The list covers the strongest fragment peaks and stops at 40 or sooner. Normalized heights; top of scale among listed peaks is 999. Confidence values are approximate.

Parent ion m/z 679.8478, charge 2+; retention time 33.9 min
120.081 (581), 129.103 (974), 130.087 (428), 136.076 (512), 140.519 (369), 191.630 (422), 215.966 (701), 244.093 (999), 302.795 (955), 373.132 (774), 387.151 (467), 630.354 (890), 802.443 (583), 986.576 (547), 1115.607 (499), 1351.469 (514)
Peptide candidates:
  NEELATAPLSSAR (confidence 85%)
Mods: none
Precursor mass error: -2.0 ppm
Share of listed intensity explained: 42%
Bonds covered: 4 of 12
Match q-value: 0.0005
Termini: one end was not made by the enzyme
Peak annotations: 244.09 -> b2 | 373.13 -> b3 | 630.35 -> y6 | 802.44 -> y8 | 986.58 -> y10 | 1115.61 -> y11

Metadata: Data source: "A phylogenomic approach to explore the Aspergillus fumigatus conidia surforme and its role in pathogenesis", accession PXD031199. Sample details: material: conidial surface peptides (trypsin shaving); medium: potato dextrose agar. Protease used: trypsin. Mass spectrometer used: Q Exactive HF.